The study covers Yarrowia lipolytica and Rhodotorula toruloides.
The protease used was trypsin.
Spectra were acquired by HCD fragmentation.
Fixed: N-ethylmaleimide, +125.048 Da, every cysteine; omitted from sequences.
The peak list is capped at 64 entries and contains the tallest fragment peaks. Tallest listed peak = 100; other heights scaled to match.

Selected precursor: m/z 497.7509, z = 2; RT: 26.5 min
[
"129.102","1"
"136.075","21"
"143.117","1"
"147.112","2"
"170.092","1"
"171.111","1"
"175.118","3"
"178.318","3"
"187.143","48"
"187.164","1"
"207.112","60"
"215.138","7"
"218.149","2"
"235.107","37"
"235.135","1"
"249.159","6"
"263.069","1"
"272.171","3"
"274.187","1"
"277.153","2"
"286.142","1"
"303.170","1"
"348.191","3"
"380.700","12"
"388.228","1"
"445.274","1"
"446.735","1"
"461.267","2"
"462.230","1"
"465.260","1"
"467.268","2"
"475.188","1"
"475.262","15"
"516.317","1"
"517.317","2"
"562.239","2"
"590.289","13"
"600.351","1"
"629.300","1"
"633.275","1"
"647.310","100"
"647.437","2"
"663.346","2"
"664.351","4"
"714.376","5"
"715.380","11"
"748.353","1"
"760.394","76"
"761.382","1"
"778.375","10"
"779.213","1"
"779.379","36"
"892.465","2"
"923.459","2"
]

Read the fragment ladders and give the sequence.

Taking the precursor at m/z 497.7509 with its charge of 2+, we get a neutral mass of 993.487 Da.

The y series goes from the C-terminus, and its starting value is water plus a proton (19.018):
y1 175.118: +156.100 = R
y2 274.187: +99.069 = V
y3 388.228: +114.041 = N
y4 475.262: +87.034 = S
y5 590.289: +115.027 = D
y6 647.310: +57.021 = G
y7 760.394: +113.084 = L/I
y8 923.459: +163.065 = Y
From the last y ion up to MH+: 71.04 = A

Stepping through the b ions from the N-terminus, beginning from a proton (1.007):
b2 235.107: +234.100 = perhaps A + Y, or F + S, or H + P (order unknown)
b3 348.191: +113.084 = L/I

AYIGDSNVR, calculated mass 993.488 Da, is the peptide that was matched. The mass differences alone cannot distinguish L from I.

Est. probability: 99%
Peak assignments:
| m/z | ion |
|---|---|
| 175.118 | y_1 |
| 274.187 | y_2 |
| 388.228 | y_3 |
| 475.262 | y_4 |
| 590.289 | y_5 |
| 647.310 | y_6 |
| 760.394 | y_7 |
| 380.700 | y_7²⁺ |
| 923.459 | y_8 |
| 462.230 | y_8²⁺ |
| 235.107 | b_2 |
| 348.191 | b_3 |
| 629.300 | y_6-H2O |
| 207.112 | a_2 |
| 143.117 | int IG-CO |
| 171.111 | int IG |
| 249.159 | int YI-CO |
| 277.153 | int YI |
| 286.142 | int IGD |
| 136.075 | immonium Y |
Looks chimeric with: TIDM(+15.99)ANIAK, 2+, precursor 496.76. Ions: y_1 147.112, b_2 215.138, y_2 218.149, y_4 445.274, y_5 516.317, y_6 663.346, y_7 778.375